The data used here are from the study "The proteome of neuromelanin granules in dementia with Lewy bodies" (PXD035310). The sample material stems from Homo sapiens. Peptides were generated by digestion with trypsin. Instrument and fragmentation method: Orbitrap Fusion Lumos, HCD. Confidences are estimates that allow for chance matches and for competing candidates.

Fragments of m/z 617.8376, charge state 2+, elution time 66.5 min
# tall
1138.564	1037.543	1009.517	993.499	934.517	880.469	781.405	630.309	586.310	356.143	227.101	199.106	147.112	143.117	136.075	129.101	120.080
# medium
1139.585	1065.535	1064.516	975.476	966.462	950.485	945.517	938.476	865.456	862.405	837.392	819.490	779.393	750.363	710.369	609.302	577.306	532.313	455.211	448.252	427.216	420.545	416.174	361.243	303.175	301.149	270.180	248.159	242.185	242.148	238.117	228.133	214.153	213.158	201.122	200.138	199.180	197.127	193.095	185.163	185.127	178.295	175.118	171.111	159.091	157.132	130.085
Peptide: [+57.0215]-DKDFAIDIIK [0.35]; alternatively DK[+57.0215]DFAIDIIK [0.20]; alternatively D[+57.0215]KDFAIDIIK [0.15]
Too few site-determining ions to place the modification firmly.
Measured neutral mass: 1233.661 Da
Interpreted peaks (first sequence): 934.52 is y8, 129.10 is y1-H2O, 120.08 is imm(F), 147.11 is y1, 301.15 is b2, 416.17 is b3, 130.09 is y1-NH3, 242.19 is y2-H2O, 819.49 is y7, 975.48 is b8